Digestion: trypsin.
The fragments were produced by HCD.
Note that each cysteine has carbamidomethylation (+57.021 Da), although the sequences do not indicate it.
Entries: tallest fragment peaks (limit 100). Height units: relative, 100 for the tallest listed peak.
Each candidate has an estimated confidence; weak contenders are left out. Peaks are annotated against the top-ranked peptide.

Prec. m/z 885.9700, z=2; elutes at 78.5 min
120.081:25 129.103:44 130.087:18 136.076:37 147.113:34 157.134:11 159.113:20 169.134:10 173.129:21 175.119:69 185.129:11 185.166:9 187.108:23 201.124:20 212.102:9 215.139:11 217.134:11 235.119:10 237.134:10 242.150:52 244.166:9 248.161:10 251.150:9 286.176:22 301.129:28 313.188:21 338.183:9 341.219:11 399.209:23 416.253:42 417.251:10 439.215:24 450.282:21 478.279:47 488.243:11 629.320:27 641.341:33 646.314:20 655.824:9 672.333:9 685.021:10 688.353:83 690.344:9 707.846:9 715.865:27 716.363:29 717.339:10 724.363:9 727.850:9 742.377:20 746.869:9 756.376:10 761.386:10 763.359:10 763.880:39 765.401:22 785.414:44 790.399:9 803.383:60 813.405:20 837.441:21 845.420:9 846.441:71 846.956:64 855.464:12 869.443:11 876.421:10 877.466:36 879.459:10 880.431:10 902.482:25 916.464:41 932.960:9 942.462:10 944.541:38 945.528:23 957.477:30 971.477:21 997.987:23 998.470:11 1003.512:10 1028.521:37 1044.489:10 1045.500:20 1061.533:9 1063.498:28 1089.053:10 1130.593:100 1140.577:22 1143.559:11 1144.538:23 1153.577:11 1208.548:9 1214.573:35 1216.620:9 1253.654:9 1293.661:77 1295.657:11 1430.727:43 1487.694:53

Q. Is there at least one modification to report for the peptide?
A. Yes; deamidation on N10.

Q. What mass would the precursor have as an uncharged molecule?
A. Neutral mass: 1769.925 Da; formula: (m/z − 1.00728) × 2.

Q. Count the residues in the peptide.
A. 15 residues long.

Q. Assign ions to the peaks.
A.
| m/z | ion |
|---|---|
| 136.08 | immonium Y |
| 175.12 | y1 |
| 242.15 | b3 |
| 338.18 | y2 |
| 341.22 | b4 |
| 450.28 | a5 |
| 478.28 | b5 |
| 641.34 | b6 |
| 688.35 | y5 |
| 715.87 | y11^2 |
| 716.36 | y11^2 iso1 |
| 765.40 | y12^2 |
| 790.40 | b14-NH3^2 |
| 803.38 | y6 |
| 855.46 | b8 |
| 877.47 | p-NH3^2 |
| 916.46 | y7 |
| 1130.59 | y9 |
| 1293.66 | y10 |
| 1430.73 | y11 |

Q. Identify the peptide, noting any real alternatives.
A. GAIVHYTILN(deam)NHVYR
Chance of being right: 98%
Next best: n/a

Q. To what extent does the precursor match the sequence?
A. The expected m/z is 885.9679, making the error +2.3 ppm.

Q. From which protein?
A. Protein O-glucosyltransferase 3 (POGLUT3, Q7Z4H8), residues 191 to 205.

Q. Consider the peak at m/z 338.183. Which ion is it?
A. You are looking at y2 at m/z 338.183, which corresponds to the last 2 residues (YR), charge 1+.

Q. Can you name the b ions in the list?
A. b3, b4, b5, b6 and b8.